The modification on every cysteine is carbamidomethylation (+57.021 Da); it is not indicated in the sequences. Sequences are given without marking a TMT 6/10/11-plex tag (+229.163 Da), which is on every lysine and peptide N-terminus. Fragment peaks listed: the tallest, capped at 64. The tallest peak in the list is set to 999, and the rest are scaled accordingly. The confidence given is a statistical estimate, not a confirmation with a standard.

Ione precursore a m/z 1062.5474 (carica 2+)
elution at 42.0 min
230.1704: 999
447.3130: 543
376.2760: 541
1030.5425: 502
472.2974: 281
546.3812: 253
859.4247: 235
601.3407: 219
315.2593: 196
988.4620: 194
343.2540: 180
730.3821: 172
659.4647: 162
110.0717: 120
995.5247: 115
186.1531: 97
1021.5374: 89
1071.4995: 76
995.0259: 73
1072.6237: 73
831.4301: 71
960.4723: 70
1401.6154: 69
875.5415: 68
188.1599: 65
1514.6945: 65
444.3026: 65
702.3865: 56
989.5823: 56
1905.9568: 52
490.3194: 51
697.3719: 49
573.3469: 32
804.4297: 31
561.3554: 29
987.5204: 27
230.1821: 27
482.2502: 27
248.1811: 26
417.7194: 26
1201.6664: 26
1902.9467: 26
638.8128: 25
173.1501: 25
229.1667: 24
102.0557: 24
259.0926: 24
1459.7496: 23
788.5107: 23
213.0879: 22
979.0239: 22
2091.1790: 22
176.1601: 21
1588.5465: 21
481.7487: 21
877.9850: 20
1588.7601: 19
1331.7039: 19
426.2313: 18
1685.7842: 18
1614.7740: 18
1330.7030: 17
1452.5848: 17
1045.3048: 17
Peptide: LEEEEEM[+15.9949]NSELVAK (99%)
Formula: C84[13C]8H152N18[15N]2O34S
Theoretical neutral mass: 2123.0710 Da
Precursor error: +4.4 ppm
Bond coverage: 13 of 13
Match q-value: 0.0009
From protein: Myosin, heavy polypeptide 13, skeletal muscle (Myh13, B1AR69)
Species: Mus musculus
Residues the ladder does not order: none
Peak identities:
376.2760 → y1
447.3130 → y2
546.3812 → y3
659.4647 → y4
788.5107 → y5
875.5415 → y6
989.5823 → y7
343.2540 → b1
472.2974 → b2
601.3407 → b3
730.3821 → b4
859.4247 → b5
988.4620 → b6
1072.6237 → y8-CH4SO
1201.6664 → y9-CH4SO
1330.7030 → y10-CH4SO
1459.7496 → y11-CH4SO
1071.4995 → b7-CH4SO
1401.6154 → b10-CH4SO
315.2593 → a1
444.3026 → a2
573.3469 → a3
702.3865 → a4
831.4301 → a5
960.4723 → a6
1030.5425 → parent-CH4SO++
259.0926 → internal EE
102.0557 → imm E
230.1704 → whole tag
1331.7039 → y10-CH4SO isotope

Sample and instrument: The sample was taken from Mus musculus. The sample: strain: C57BL/6 background; material: tibialis anterior muscle; health: mixed: healthy and Duchenne muscular dystrophy models; time: 80 weeks of age; multiplexed genotypes: wild type, mdx, mdx52 (3 mice each); fraction: IEF fraction 12. Digestion protease: trypsin. Mass spectrometer: Q Exactive. Fragmentation method: HCD.